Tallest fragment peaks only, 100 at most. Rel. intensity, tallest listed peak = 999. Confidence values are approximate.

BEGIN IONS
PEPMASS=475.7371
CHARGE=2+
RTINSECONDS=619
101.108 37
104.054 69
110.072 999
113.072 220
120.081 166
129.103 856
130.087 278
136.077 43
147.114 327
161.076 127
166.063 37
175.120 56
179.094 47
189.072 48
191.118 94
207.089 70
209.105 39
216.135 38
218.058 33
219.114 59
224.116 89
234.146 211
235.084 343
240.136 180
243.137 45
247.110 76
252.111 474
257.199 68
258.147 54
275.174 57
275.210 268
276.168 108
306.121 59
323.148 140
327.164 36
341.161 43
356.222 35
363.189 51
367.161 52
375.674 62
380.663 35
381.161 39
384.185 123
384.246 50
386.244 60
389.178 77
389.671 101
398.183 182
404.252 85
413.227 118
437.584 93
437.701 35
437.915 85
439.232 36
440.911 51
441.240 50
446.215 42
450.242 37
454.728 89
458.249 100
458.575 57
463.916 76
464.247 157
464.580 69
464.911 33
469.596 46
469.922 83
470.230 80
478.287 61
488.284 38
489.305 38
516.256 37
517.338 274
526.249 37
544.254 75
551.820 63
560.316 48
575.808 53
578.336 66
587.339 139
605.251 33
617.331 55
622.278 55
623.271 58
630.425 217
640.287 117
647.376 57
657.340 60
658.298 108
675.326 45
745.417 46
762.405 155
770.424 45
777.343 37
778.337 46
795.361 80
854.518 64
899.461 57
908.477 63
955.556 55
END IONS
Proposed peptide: GMDSATLAGK (fairly confident, 90%)
Monoisotopic mass: 949.4539 Da; Bonds covered: 5 of 9; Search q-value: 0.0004; Protein: Uncharacterized protein (DEACI_2487, A0A8S0Y3J8); Measured neutral mass: 949.460 Da; Residues the ladder does not order: G1-M2, S4-A5, T6-L7, A8-G9
Interpreted peaks: 101.11 imm. K | 104.05 imm. M | 129.10 y1-H2O | 130.09 y1-NH3 | 147.11 y1 | 161.08 a2 | 189.07 b2 | 258.15 y3-NH3 | 275.17 y3 | 489.31 y5 | 647.38 y7 | 658.30 b7-H2O | 762.41 y8
Probable second peptide in the scan: NHAFTSHILEKK, 3+, precursor 475.60. Ions: 252.11 b2 | 275.21 y2 | 323.15 b3 | 404.25 y3 | 517.34 y4 | 630.43 y5 | 795.36 b7 | 854.52 y7

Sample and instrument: The material is from Acididesulfobacillus acetoxydans. Sample conditions: strain: DSM 29876; material: cells; medium: anoxic basal medium with glycerol and yeast extract; time: mid-exponential phase; treatment: nitrate as electron acceptor (20 mM nitrate). Digest: trypsin. MS2 spectra: HCD, acquired on Orbitrap Exploris 480.